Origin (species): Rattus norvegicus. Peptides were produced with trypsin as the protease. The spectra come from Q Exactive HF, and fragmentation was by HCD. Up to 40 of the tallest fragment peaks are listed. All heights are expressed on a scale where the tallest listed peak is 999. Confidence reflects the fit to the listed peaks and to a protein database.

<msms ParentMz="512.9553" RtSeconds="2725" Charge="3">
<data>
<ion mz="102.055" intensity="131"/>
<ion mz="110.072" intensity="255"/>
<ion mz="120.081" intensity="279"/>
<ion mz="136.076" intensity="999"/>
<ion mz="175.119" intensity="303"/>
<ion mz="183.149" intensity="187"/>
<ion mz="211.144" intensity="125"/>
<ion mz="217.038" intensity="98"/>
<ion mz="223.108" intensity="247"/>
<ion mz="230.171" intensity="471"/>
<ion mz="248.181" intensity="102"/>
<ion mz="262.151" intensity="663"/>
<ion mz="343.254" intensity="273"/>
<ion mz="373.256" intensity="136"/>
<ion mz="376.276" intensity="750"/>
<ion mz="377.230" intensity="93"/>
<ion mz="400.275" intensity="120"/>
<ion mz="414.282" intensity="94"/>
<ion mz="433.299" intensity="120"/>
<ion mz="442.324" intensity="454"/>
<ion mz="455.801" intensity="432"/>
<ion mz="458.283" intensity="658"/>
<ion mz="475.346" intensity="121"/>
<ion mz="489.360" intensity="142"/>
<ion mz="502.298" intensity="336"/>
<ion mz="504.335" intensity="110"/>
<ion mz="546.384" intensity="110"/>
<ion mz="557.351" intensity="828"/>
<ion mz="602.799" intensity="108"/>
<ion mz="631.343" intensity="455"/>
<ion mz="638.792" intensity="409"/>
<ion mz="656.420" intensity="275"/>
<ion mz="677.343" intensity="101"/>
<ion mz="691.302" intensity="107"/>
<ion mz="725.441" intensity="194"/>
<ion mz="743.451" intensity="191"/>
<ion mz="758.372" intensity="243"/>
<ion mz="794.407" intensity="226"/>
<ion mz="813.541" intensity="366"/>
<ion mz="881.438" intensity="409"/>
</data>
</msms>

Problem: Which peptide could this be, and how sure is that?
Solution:
1. [+229.1629]-LDVVSYEEVVR [secure]

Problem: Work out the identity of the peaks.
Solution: 102.055 immonium E, 136.076 immonium Y, 175.119 y1, 230.171 cleaved tag, 343.254 b1, 373.256 y3, 458.283 b2, 502.298 y4, 557.351 b3, 631.343 y5, 656.420 b4, 725.441 b5-H2O, 743.451 b5, 794.407 y6, 881.438 y7

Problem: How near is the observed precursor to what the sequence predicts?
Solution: The mass error is +2.8 ppm, as the calculated m/z is 512.9539.

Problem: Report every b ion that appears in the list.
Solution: b1, b2, b3, b4 and b5.